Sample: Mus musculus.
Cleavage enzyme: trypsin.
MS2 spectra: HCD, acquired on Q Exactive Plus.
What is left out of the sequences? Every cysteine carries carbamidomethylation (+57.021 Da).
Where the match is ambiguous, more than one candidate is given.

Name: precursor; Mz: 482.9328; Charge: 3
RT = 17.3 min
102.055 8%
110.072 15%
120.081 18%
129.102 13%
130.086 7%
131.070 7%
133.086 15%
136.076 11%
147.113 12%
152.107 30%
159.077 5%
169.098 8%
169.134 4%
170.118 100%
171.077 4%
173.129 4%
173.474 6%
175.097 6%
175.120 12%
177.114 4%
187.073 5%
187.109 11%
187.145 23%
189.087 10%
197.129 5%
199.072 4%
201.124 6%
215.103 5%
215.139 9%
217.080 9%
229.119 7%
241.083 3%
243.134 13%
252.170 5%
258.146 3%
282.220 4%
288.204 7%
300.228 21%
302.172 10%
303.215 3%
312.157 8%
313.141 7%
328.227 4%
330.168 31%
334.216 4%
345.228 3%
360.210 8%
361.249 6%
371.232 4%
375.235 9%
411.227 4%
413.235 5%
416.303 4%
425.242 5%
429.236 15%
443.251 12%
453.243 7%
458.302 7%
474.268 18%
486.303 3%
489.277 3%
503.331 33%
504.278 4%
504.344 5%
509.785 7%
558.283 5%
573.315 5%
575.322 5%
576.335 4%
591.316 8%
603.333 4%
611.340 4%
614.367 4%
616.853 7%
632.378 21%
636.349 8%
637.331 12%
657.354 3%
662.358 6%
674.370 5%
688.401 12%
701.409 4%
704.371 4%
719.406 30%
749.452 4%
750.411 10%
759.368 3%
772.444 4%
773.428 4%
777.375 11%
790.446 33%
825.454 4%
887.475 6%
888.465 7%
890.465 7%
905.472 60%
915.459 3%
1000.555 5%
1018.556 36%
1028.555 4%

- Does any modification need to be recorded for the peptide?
  Yes. What should be reported: hydroxyisobutyrylation on K3.

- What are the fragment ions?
  y(1) 147.113, y(2) 303.215, y(3) 416.303, y(4) 503.331, y(4)^2 252.170, y(5) 632.378, y(6) 719.406, y(6)^2 360.210, y(7) 790.446, y(8) 905.472, y(8)^2 453.243, y(9) 1018.556, y(9)^2 509.785, y(10)^2 616.853, y(11)^2 674.370, b(2) 215.103, b(3) 429.236, b(5) 657.354, y(1)-H2O 129.102, y(1)-NH3 130.086, y(4)-NH3 486.303, y(5)-H2O 614.367, y(7)-H2O 772.444, y(7)-NH3 773.428, y(8)-H2O 887.475, y(9)-H2O 1000.555, b(3)-H2O 411.227, a(2) 187.109, internal ESL-H2O 312.157, internal ESL 330.168, internal DK(hib)L 443.251, internal DK(hib)LD 558.283, imm(E) 102.055

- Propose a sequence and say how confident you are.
  VDK(hib)LDASESLRK
Confidence in the match: fairly high
Lower-ranked matches: n/a

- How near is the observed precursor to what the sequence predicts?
  From the calculated m/z, 482.9315, an error of +2.8 ppm follows.

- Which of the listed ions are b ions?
  b2, b3 and b5.

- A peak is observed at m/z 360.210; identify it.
  m/z 360.210 is y(6)^2: the last 6 residues (SESLRK), charge 2+.